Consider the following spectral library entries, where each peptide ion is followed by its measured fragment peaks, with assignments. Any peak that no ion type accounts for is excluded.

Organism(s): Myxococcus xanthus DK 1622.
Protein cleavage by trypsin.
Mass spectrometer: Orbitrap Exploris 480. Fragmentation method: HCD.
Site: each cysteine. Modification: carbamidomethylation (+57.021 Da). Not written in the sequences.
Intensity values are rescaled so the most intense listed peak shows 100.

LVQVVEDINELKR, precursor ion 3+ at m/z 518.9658
mz: 341.22; rel: 24; label: b3 / mz: 444.25; rel: 14; label: y7^2 / mz: 499.77; rel: 18; label: y8-H2O^2 / mz: 508.77; rel: 37; label: y8^2 / mz: 558.31; rel: 59; label: y9^2 /
mz: 607.84; rel: 47; label: y10^2 / mz: 659.38; rel: 34; label: y5 / mz: 662.87; rel: 60; label: y11-H2O^2 / mz: 663.36; rel: 100; label: y11-NH3^2 / mz: 671.87; rel: 40; label: y11^2 /
mz: 721.41; rel: 12; label: y12^2 / mz: 772.47; rel: 19; label: y6 / mz: 887.49; rel: 31; label: y7 / mz: 1016.53; rel: 55; label: y8 / mz: 1115.60; rel: 42; label: y9
Assignment confidence: 0.99

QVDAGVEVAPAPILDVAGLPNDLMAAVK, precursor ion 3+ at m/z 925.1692
mz: 343.16; rel: 6; label: b3 / mz: 379.23; rel: 6; label: internal PAPI / mz: 388.26; rel: 7; label: y4 / mz: 439.26; rel: 33; label: internal PILD / mz: 454.19; rel: 5; label: b5-NH3 /
mz: 479.75; rel: 12; label: y9^2 / mz: 553.26; rel: 6; label: b6-NH3 / mz: 570.29; rel: 14; label: b6 / mz: 607.35; rel: 27; label: internal PAPILD / mz: 699.33; rel: 11; label: b7 /
mz: 781.38; rel: 6; label: b8-NH3 / mz: 798.40; rel: 25; label: b8 / mz: 851.42; rel: 6; label: b9-H2O / mz: 852.42; rel: 7; label: b9-NH3 / mz: 869.44; rel: 38; label: b9 /
mz: 958.50; rel: 100; label: y9 / mz: 1037.53; rel: 28; label: b11 / mz: 1071.59; rel: 8; label: y10 / mz: 1128.61; rel: 52; label: y11 / mz: 1199.65; rel: 34; label: y12 /
mz: 1247.67; rel: 9; label: b13 / mz: 1413.74; rel: 9; label: y14 / mz: 1475.78; rel: 9; label: b15
Assignment confidence: 0.99

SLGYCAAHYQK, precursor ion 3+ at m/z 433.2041
mz: 257.16; rel: 9; label: y2-H2O / mz: 258.14; rel: 18; label: b3 / mz: 275.17; rel: 15; label: y2 / mz: 280.14; rel: 13; label: internal AAH / mz: 292.13; rel: 8; label: internal YQ /
mz: 301.13; rel: 9; label: internal HY / mz: 381.12; rel: 27; label: internal GYC / mz: 430.69; rel: 16; label: b8^2 / mz: 438.24; rel: 35; label: y3 / mz: 439.20; rel: 70; label: y7^2 /
mz: 520.74; rel: 23; label: y8^2 / mz: 549.25; rel: 100; label: y9^2 / mz: 646.33; rel: 48; label: y5 / mz: 717.37; rel: 79; label: y6 / mz: 860.37; rel: 12; label: b8 /
mz: 877.40; rel: 97; label: y7
Assignment confidence: 0.99